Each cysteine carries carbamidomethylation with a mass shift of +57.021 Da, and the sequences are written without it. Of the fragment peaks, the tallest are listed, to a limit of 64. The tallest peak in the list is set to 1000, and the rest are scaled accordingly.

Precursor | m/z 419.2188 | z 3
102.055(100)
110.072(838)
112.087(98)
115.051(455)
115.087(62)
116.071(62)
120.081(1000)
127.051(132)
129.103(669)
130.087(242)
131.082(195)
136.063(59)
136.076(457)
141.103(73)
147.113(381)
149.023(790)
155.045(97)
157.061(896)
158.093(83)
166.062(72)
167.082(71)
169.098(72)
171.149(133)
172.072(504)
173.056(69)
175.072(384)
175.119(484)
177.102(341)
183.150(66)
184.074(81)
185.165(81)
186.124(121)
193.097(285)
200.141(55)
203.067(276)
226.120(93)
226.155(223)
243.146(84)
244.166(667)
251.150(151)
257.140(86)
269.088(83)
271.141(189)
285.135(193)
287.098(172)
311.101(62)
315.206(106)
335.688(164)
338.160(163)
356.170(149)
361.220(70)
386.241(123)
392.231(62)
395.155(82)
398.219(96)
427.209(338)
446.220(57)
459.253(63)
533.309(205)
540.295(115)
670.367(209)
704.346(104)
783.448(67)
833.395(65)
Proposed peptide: SDGNVIHFAAPK, 0.99
Modifications: none
Formula: C56H86N16O17
Mass error: -0.9 ppm
Matched intensity: 47%
Cleavages seen: 8 of 11
Protein match: Nascent polypeptide-associated complex subunit beta (npc-2, Q7SDU4)
Measured neutral mass: 1254.635 Da
Order not shown by the fragments: S1-D2, G3-V5
Ion assignments:
  110.072 immonium H
  120.081 immonium F
  129.103 y1-H2O
  130.087 y1-NH3
  147.113 y1
  175.072 a2
  203.067 b2
  226.155 y2-H2O
  244.166 y2
  271.141 int GNV
  287.098 int DGN
  315.206 y3
  335.688 y6^2
  356.170 int HFA
  386.241 y4
  392.231 y7^2
  398.219 int IHF
  427.209 int HFAA
  533.309 y5
  670.367 y6
  783.448 y7

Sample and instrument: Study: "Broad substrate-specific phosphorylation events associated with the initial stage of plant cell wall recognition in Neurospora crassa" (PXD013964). In terms of species, the sample is from Neurospora crassa. Enzymatic digestion was performed using trypsin. Instrument used: Q Exactive.